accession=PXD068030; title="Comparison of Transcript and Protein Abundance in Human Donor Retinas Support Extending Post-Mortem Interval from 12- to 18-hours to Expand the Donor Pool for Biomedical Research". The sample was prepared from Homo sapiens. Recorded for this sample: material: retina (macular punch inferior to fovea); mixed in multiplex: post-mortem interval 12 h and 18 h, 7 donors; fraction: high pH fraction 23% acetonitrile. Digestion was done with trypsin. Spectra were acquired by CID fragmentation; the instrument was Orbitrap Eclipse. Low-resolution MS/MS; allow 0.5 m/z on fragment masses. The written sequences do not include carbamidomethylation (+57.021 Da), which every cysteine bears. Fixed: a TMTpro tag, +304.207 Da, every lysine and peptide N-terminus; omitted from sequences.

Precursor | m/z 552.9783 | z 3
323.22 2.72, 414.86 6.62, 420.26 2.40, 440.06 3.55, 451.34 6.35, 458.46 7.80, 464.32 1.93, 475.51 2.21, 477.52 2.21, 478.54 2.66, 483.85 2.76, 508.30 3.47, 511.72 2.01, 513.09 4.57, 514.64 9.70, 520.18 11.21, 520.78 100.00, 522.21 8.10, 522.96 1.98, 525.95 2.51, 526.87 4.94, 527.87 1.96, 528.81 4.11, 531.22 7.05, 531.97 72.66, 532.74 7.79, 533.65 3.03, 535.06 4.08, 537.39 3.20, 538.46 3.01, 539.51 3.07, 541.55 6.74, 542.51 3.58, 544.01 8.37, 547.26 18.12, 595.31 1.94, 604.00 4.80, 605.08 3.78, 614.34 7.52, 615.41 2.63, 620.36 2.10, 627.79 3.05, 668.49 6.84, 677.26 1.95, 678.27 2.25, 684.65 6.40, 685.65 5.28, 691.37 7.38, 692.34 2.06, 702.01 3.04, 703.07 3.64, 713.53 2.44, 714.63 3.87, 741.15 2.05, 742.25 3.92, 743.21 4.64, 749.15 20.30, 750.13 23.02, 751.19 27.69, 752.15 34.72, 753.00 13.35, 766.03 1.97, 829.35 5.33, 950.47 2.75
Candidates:
1) ESAVHSQYK, 90%
Calculated mass: 1655.9128 Da | Precursor error: +0.2 ppm | Matched intensity: 11% | Source protein: Ribonucleases P/MRP protein subunit POP1 (POP1, Q99575) | Location: 646-654 | Protein's organism: Homo sapiens | Measured neutral mass: 1655.913 Da | Stretches of unproven order: E1-V4, S6-Q7
Interpreted peaks:
323.22 2.72 none, 414.86 6.62 none, 420.26 2.40 none, 440.06 3.55 none, 451.34 6.35 y1, 458.46 7.80 none, 464.32 1.93 none, 475.51 2.21 none, 477.52 2.21 none, 478.54 2.66 none, 483.85 2.76 none, 508.30 3.47 none, 511.72 2.01 none, 513.09 4.57 none, 514.64 9.70 none, 520.18 11.21 none, 520.78 100.00 none, 522.21 8.10 b7 2+, 522.96 1.98 none, 525.95 2.51 none, 526.87 4.94 none, 527.87 1.96 none, 528.81 4.11 none, 531.22 7.05 none, 531.97 72.66 none, 532.74 7.79 none, 533.65 3.03 none, 535.06 4.08 none, 537.39 3.20 none, 538.46 3.01 none, 539.51 3.07 none, 541.55 6.74 none, 542.51 3.58 none, 544.01 8.37 none, 547.26 18.12 p-H2O 3+, 595.31 1.94 none, 604.00 4.80 none, 605.08 3.78 none, 614.34 7.52 y2, 615.41 2.63 y2 isotope, 620.36 2.10 none, 627.79 3.05 none, 668.49 6.84 none, 677.26 1.95 none, 678.27 2.25 none, 684.65 6.40 none, 685.65 5.28 none, 691.37 7.38 b4, 692.34 2.06 b4 isotope, 702.01 3.04 none, 703.07 3.64 none, 713.53 2.44 none, 714.63 3.87 none, 741.15 2.05 none, 742.25 3.92 none, 743.21 4.64 none, 749.15 20.30 none, 750.13 23.02 none, 751.19 27.69 none, 752.15 34.72 none, 753.00 13.35 none, 766.03 1.97 none, 829.35 5.33 y4, 950.47 2.75 none